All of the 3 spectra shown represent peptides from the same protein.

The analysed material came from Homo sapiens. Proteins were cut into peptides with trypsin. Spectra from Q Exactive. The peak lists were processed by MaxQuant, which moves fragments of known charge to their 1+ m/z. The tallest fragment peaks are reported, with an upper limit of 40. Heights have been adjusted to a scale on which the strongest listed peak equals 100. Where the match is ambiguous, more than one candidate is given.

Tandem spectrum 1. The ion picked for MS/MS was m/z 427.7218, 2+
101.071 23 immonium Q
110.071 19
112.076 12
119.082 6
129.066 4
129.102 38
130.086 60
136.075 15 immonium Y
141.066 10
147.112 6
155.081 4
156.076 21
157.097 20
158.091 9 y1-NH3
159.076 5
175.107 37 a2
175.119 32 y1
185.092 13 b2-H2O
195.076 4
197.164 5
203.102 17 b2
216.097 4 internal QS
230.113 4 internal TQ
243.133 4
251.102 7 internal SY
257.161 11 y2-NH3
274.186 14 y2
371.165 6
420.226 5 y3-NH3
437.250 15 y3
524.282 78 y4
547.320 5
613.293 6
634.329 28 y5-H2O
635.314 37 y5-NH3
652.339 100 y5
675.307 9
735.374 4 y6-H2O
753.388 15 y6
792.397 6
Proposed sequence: TTQSYVR
Assignment confidence: very strong, 99%

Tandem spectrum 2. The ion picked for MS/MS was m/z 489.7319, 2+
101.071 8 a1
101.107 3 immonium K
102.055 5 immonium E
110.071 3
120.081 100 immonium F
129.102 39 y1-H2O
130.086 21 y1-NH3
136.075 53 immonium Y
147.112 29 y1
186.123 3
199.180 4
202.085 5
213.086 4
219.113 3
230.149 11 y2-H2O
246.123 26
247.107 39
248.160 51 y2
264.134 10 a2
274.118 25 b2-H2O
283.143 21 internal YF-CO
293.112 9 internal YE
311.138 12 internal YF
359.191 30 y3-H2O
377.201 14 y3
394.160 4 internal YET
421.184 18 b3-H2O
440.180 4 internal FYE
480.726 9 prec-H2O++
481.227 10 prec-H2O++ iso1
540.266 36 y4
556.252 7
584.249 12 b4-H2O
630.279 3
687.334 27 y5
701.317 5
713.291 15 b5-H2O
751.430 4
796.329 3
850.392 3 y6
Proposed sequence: QYFYETK
Assignment confidence: very strong, 99%

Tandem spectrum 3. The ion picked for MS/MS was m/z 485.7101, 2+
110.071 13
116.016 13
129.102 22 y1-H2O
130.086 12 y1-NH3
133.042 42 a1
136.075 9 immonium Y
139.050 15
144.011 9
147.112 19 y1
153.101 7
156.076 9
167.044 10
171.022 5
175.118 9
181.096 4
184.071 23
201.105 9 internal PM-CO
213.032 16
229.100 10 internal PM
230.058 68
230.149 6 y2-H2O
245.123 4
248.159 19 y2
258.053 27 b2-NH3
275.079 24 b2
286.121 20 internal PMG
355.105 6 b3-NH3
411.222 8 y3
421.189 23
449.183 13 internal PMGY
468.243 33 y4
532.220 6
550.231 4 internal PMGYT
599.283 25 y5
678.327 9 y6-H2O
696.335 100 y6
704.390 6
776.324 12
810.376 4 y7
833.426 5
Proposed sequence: C[Carbamidomethyl]NPMGYTK
Assignment confidence: very strong, 99%

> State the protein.
Neurotrophic factor BDNF precursor form (BDNF, P23560).

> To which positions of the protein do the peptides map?
QYFYETK (179-185), CNPMGYTK (186-193), TTQSYVR (210-216).

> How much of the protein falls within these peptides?
22 of 247 residues (9%).